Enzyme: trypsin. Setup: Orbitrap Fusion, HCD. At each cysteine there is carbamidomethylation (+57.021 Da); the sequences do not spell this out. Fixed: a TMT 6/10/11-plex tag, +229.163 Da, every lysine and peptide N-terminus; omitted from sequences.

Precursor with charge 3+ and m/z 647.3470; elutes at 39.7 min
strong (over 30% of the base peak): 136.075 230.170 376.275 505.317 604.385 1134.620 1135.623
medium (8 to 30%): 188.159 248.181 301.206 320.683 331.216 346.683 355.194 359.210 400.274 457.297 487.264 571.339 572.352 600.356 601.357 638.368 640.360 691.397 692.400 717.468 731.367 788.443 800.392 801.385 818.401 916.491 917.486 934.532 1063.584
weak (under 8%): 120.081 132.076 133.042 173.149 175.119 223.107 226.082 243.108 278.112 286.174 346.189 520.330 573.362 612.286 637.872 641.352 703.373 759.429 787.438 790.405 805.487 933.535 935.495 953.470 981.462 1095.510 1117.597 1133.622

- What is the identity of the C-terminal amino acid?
  Lysine, i.e. K.

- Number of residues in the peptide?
  Its length is 13 residues.

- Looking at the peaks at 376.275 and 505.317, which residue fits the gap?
  Observed 129.042, residue mass 129.043, matched to glutamate (E).

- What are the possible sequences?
  AVGNCSYNQLVEK (very strong, 99%)

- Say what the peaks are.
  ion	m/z
imm. C(cam)	133.042
imm. Y	136.075
cleaved tag	230.170
int(NQ)	243.108
int(YN)	278.112
b1	301.206
y1	376.275
b2	400.274
b3	457.297
y2	505.317
b4	571.339
y3	604.385
a5	703.373
y4	717.468
b5	731.367
a6	790.405
b6-H2O	800.392
b6	818.401
a7	953.470
b7	981.462
b8	1095.510

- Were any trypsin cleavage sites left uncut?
  None were missed.

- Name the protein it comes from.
  Ubiquitin carboxyl-terminal hydrolase MINDY-2 (MINDY2, Q8NBR6), residues 381 to 393.

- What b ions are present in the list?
  b1, b2, b3, b4, b5, b6, b7 and b8.